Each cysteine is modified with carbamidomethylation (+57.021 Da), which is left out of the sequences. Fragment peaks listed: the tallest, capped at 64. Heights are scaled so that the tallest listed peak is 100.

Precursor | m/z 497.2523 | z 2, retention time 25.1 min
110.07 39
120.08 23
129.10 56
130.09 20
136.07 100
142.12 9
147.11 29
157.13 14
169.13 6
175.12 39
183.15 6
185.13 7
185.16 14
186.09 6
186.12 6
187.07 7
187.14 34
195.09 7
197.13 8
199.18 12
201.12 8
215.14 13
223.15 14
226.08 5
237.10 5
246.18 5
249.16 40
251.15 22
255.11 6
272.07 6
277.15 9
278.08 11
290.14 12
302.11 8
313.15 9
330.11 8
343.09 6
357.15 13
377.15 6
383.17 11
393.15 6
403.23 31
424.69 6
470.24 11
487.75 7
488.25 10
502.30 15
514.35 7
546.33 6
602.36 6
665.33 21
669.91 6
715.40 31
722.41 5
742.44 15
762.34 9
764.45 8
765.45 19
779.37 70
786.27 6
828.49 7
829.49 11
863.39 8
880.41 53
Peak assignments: y6 = 779.37 | y7 = 880.41 | y1 = 175.12 | a2 = 187.14 | y3 = 403.23 | y5 = 665.33 | y4 = 502.30 | b2 = 215.14 | y2 = 290.14 | precursor-H2O 2+ = 488.25 | y6-NH3 = 762.34 | b2-H2O = 197.13 | y7-NH3 = 863.39 | int NM[Dioxidation]V = 377.15
Call: LTNM[Dioxidation]VIDR
Certainty: leaning
Alternative assignments: LTNM[Dioxidation]VLDR (doubtful)
Neutral mass: 992.490 Da

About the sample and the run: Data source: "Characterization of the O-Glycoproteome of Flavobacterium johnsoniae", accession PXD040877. The sample was prepared from Flavobacterium johnsoniae UW101. Experimental condition: strain: UW101; material: soluble fraction; extract: SDS-PAGE gel bands, trypsin digest. Proteolysis was carried out with trypsin. Instrument = Orbitrap Fusion Lumos.